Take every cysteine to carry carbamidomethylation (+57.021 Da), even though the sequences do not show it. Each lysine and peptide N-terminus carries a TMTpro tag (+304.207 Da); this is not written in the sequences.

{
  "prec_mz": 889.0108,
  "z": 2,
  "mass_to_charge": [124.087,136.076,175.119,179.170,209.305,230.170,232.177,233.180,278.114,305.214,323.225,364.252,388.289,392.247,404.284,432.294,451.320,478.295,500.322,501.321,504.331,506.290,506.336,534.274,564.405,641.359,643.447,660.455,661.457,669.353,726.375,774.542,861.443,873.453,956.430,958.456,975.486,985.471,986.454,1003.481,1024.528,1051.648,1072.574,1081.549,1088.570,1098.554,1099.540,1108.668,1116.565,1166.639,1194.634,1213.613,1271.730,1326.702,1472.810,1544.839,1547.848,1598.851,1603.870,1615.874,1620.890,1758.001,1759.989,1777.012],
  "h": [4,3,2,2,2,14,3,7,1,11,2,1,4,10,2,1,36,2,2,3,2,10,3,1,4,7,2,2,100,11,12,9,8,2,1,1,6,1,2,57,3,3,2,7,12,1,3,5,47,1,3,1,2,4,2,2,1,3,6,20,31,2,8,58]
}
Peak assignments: y3 = 661.46, precursor = 1777.01, b6 = 1003.48, b7 = 1116.57, y1 = 451.32, a7 = 1088.57, b4 = 726.38, b3 = 669.35, cleaved tag = 305.21, b1 = 392.25, b2 = 506.29, y4 = 774.54, a3 = 641.36, a6 = 975.49, y7 = 1108.67, b9 = 1326.70, y2 = 564.41, imm. Y = 136.08, y6 = 1051.65, b7-NH3 = 1099.54, b6-NH3 = 986.45, y8 = 1271.73, y3-H2O = 643.45, a2 = 478.30, a1 = 364.25, b6-H2O = 985.47, internal NY = 278.11, b7-H2O = 1098.55, b8 = 1213.61
Putative peptide: SNYGYNIPLK
Match confidence: near certain
Mods: only the fixed ones | Molecular formula: C70[13C]14H131N15[15N]4O22 | Backbone bonds with an ion: 8 of 9 | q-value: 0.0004 | Source protein: Proteasome subunit alpha type (PSMA3, A0A9F2MWV6) | Precursor neutral mass: 1776.007 Da

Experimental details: The analysed material came from Python bivittatus. Ventricle lysed in SDS buffer, reduced/alkylated, SP3 digestion with Lys-C/trypsin, TMTpro 16-plex labelling, high-pH reversed-phase fractionation into 12 fractions, nano C18 LC on Q Exactive HF-X, HCD MS2 data-dependent top-15. The proteins were cleaved with trypsin. MS instrument: Q Exactive HF-X. The software merged each recognised isotope cluster into one peak at charge 1.